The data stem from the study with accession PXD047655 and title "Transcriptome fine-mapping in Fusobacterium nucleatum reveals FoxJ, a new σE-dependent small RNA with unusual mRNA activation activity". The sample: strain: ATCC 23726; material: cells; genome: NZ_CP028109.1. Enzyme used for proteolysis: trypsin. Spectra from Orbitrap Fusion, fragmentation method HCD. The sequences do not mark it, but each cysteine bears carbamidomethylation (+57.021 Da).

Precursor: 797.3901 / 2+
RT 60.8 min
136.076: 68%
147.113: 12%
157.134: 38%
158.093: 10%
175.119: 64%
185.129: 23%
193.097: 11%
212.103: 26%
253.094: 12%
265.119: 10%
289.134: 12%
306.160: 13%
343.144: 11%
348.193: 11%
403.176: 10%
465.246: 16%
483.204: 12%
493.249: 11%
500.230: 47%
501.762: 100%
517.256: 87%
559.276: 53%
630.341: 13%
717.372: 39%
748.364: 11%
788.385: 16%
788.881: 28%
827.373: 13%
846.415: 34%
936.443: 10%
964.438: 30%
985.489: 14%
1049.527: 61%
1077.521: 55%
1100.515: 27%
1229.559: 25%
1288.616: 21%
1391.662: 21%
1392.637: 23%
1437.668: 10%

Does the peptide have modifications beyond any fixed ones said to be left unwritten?
No, none to report.

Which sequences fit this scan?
{"ALYEDRESIPNMR": "99%"}

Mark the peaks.
y8(2+) = 501.762, y4 = 517.256, immonium Y = 136.076, y1 = 175.119, a9 = 1049.527, b9 = 1077.521, y9(2+) = 559.276, y4-NH3 = 500.230, y6 = 717.372, a2 = 157.134, y7 = 846.415, b8 = 964.438, precursor-NH3(2+) = 788.881, y9-NH3 = 1100.515, internal PN = 212.103, y10-NH3 = 1229.559, b2 = 185.129, b11 = 1288.616, precursor-H2O(2+) = 788.385, y8-NH3 = 985.489, y5 = 630.341, y2 = 306.160, y2-NH3 = 289.134, y8-NH3(2+) = 493.249, b6 = 748.364, b3 = 348.193, internal PNM = 343.144, y1-NH3 = 158.093, a8 = 936.443, y3-NH3 = 403.176

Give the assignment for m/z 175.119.
The ion y1 accounts for m/z 175.119: the last residue (R), charge 1+.

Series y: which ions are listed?
y1, y2, y4, y5, y6, y7, y8 and y9.

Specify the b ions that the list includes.
b2, b3, b6, b8, b9 and b11.

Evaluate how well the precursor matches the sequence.
The expected m/z is 797.3881, making the error +2.5 ppm.